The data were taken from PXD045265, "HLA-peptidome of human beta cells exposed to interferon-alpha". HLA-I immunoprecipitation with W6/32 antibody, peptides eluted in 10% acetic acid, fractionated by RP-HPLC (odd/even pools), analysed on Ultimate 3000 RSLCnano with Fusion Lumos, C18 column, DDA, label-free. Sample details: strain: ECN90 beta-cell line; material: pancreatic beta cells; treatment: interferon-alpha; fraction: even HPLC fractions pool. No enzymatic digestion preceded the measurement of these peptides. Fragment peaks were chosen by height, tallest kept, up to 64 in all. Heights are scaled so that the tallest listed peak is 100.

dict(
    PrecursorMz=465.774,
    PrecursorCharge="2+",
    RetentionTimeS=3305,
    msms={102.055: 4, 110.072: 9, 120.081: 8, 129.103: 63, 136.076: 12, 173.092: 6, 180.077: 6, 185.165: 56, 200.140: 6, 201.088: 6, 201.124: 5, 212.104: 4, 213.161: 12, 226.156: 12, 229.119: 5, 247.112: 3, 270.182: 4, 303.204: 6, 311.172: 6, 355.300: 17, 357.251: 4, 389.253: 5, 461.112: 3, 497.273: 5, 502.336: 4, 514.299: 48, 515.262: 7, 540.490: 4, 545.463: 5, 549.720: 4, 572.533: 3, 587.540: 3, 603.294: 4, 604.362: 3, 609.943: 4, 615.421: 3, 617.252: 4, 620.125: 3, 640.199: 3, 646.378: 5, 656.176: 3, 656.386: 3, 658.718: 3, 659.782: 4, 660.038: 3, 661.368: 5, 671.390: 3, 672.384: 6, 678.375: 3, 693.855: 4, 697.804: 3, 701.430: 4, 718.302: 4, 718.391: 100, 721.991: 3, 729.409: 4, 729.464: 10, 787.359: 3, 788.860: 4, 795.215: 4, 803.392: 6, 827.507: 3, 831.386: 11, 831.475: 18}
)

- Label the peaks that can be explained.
  303.204 is y3, 661.368 is y6, 718.391 is y7, 831.475 is y8, 213.161 is b2, 270.182 is b3, 514.299 is b5, 129.103 is y1-H2O, 497.273 is y5-NH3, 185.165 is a2, 212.104 is internal PN, 311.172 is internal PNV, 120.081 is F immonium

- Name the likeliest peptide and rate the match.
  VIGFPNVGK - 99%

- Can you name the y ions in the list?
  y3, y6, y7 and y8.